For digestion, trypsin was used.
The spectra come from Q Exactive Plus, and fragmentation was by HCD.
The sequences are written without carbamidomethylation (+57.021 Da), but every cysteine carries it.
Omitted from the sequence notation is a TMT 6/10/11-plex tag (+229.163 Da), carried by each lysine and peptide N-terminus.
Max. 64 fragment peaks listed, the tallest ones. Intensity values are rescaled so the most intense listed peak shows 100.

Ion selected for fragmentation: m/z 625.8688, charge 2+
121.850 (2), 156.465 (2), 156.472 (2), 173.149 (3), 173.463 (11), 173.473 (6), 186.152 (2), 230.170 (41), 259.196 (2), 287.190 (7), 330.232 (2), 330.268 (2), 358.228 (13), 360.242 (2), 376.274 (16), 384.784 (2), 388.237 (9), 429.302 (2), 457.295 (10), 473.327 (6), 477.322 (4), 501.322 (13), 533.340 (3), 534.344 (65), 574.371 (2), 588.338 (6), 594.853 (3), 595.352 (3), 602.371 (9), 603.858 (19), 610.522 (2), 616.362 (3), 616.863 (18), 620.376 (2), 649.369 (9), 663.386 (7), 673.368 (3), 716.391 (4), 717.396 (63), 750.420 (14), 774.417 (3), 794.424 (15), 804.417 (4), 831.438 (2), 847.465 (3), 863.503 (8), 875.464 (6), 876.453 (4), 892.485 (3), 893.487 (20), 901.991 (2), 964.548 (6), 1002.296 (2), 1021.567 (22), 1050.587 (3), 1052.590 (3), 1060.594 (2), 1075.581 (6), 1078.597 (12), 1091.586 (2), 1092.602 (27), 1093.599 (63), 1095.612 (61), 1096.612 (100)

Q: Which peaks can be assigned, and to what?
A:
y1 376.274
y2 477.322
y3 534.344
y4 649.369
y5 750.420
y6 863.503
y7 964.548
b1 287.190
b2 388.237
b3 501.322
b4 602.371
b5 717.396
b6 774.417
b7 875.464
a1 259.196
a2 360.242
a3 473.327
a4 574.371
a7 847.465
precursor-H2O^2+ 616.863
tag ion 230.170

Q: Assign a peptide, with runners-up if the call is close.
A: GTLTDGTK, 99%

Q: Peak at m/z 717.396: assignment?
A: mz=717.396; ion=b5; description=the first 5 residues (GTLTD), charge 1+